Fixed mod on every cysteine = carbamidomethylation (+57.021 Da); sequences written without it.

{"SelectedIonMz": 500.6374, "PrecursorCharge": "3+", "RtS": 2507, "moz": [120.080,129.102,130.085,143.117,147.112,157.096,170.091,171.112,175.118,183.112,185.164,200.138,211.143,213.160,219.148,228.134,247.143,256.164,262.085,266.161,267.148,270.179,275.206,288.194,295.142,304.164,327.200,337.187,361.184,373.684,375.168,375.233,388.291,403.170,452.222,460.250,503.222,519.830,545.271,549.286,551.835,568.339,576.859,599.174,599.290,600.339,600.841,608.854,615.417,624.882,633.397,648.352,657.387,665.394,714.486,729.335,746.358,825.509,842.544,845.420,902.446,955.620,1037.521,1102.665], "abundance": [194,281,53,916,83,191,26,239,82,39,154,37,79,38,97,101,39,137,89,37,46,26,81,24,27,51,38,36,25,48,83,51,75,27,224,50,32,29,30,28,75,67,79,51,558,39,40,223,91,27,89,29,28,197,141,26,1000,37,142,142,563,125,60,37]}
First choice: AVINM(ox)LQVNILKK (prob. 99%)
Elemental formula: C67H122N18O18S
Calculated monoisotopic mass: 1498.8905 Da
Share of listed intensity explained: 42%
Protein: Vitellogenin-6 (vit-6, P18948)
Position in protein: 151-163
Organism: Caenorhabditis elegans
What each peak is:
mz,ion
129.102,y1-H2O
130.085,y1-NH3
143.117,a2
147.112,y1
171.112,b2
275.206,y2
327.200,int. VIN
375.168,int. INM(ox)
388.291,y3
503.222,int. NM(ox)LQ
519.830,y9-CH4SO^2
545.271,b5
551.835,y9^2
576.859,y10-CH4SO^2
600.339,y10-NH3^2
600.841,y10-NH3^2+i
608.854,y10^2
615.417,y5
633.397,y11-CH4SO^2
665.394,y11^2
714.486,y6
825.509,y7-NH3
842.544,y7
955.620,y8
1102.665,y9

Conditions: The sample comes from Caenorhabditis elegans. Experimental condition: material: embryos; treatment: heat stress (26 °C); extract: GFP-Trap immunoprecipitation. For digestion, trypsin was used. Instrument = Orbitrap Exploris 480; fragmentation = HCD.